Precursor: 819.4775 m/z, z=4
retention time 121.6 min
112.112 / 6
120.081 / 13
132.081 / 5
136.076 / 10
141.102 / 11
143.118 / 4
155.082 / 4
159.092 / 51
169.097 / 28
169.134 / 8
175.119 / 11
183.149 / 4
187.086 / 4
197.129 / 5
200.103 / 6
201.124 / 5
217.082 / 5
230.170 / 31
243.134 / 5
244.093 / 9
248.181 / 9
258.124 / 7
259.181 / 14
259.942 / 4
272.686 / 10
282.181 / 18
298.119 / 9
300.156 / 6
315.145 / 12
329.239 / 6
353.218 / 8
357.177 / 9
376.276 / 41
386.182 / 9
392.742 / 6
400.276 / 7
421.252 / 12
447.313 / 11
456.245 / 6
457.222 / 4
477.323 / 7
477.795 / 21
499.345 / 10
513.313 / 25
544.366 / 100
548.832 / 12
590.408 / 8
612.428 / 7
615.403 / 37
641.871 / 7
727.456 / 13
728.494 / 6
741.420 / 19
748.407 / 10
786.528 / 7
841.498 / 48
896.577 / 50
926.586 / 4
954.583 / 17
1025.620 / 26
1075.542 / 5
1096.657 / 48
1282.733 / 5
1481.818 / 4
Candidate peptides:
1. [TMT6plex]-VAVLDGGLAAWQAIGGELVTDIPAIAPAK[TMT6plex]	99%
Theoretical neutral mass: 3273.8742 Da
Error: +2.0 ppm
Explained intensity: 72%
Bonds covered: 16 of 28
Neutral mass: 3273.881 Da
Residues the ladder does not order: Q12-I22, P23-A24
Fragment matches:
  376.276 y1
  447.313 y2
  544.366 y3
  272.686 y3²⁺
  615.403 y4
  728.494 y5
  896.577 y7
  329.239 b1
  400.276 b2
  499.345 b3
  612.428 b4
  727.456 b5
  841.498 b7
  954.583 b8
  1025.620 b9
  1096.657 b10
  1282.733 b11
  926.586 a8
  141.102 internal-PA-CO
  169.097 internal-PA
  200.103 internal-QA
  201.124 internal-VT
  217.082 internal-TD
  243.134 internal-EL
  244.093 internal-GGE
  258.124 internal-AW
  282.181 internal-IPA
  300.156 internal-GEL
  315.145 internal-WQ
  353.218 internal-PAIA
  357.177 internal-IGGE
  386.182 internal-AWQ
  457.222 internal-AAWQ
  159.092 immonium W
  230.170 tag ion

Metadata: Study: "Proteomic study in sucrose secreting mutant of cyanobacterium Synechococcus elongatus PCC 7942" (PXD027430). Sample from Synechococcus elongatus PCC 7942 = FACHB-805. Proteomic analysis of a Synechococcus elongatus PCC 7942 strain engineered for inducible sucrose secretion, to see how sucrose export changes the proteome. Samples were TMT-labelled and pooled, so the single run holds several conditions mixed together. Recorded for this sample: strain: PCC 7942. Proteins were digested with trypsin. Instrument of acquisition: Q Exactive HF.